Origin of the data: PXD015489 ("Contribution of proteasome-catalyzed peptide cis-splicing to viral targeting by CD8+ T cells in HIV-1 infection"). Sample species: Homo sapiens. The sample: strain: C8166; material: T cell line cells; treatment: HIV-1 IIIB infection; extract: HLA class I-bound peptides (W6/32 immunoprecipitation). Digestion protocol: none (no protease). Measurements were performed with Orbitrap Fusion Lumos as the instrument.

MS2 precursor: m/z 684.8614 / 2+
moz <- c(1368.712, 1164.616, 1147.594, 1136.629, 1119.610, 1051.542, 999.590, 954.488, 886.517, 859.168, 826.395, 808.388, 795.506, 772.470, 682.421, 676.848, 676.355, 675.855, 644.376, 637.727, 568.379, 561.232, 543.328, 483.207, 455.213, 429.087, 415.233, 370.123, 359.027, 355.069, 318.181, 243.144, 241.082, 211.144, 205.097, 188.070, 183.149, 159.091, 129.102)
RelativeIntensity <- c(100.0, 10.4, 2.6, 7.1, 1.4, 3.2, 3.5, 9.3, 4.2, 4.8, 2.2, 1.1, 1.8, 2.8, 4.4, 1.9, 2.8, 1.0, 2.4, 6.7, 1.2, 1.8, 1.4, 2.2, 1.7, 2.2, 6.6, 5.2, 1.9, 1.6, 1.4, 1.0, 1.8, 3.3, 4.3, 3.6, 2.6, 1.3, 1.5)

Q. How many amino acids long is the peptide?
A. Number of residues: 11.

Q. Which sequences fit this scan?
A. {"(-17.03)-QEELNKTKPIW": "99%"}

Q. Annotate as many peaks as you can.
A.
- y1, 205.097
- y2, 318.181
- y3, 415.233
- y4, 543.328
- y5, 644.376
- y6, 772.470
- y7, 886.517
- y8, 999.590
- b2, 241.082
- b3, 370.123
- b4, 483.207
- b7, 826.395
- b8, 954.488
- b9, 1051.542
- b10, 1164.616
- b7-H2O, 808.388
- b10-NH3, 1147.594
- a4, 455.213
- a10, 1136.629
- precursor-H2O^2, 675.855
- precursor, 1368.712
- imm W, 159.091

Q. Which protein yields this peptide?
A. Heat shock protein HSP 90-alpha A2 (HSP90AA2P, Q14568), residues 286 to 296; it is shared, with other genes numbering 3.

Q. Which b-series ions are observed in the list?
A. b2, b3, b4, b7, b8, b9 and b10.

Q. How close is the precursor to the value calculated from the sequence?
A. The theoretical m/z is 684.8615, which gives an error of -0.2 ppm.

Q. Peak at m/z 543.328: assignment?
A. The signal at m/z 543.328 corresponds to y4, namely the last 4 residues (KPIW), charge 1+.